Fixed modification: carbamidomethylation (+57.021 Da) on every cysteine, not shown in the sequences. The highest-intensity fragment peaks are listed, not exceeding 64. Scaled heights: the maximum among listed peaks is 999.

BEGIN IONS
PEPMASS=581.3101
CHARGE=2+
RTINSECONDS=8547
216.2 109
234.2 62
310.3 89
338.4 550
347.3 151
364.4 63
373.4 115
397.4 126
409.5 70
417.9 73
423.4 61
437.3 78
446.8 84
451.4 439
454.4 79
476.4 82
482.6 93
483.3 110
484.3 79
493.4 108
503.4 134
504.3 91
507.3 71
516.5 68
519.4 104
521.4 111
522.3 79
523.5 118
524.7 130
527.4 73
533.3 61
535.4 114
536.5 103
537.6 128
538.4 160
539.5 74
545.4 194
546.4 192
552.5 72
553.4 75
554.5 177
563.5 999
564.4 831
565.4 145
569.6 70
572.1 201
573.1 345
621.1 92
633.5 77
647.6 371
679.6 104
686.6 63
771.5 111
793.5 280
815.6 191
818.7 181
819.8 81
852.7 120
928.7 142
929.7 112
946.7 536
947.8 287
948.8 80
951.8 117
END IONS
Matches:
1) SQQSDLGVISK [0.98]
Modified residues: none | Calculated monoisotopic mass: 1160.6037 Da | Explained intensity: 18% | Bond coverage: 5 of 10 | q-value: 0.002 | Species: Homo sapiens | Neutral mass: 1160.606 Da | Residues the ladder does not order: S1-Q2, S4-L6, G7-V8, S10-K11
Identified fragments:
- b2+, 216.2
- y2+, 234.2
- y3+, 347.3
- y5+, 503.4
- b8+, 815.6
- y8+, 818.7
- y8+ isotope, 819.8
- b9+, 928.7
- y9+, 946.7
- y9+ isotope, 947.8

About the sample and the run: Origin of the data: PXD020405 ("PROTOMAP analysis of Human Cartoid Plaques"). Derived from Homo sapiens. Recorded for this sample: material: carotid atherosclerotic plaque tissue; clinical group: carotid atherosclerosis; method: SDS-PAGE in-gel tryptic digest, label-free LC-MS/MS; fraction: gel band 2. The protease used was trypsin. The data were collected using CID fragmentation. The fragment scans are low resolution (about ±0.5 m/z).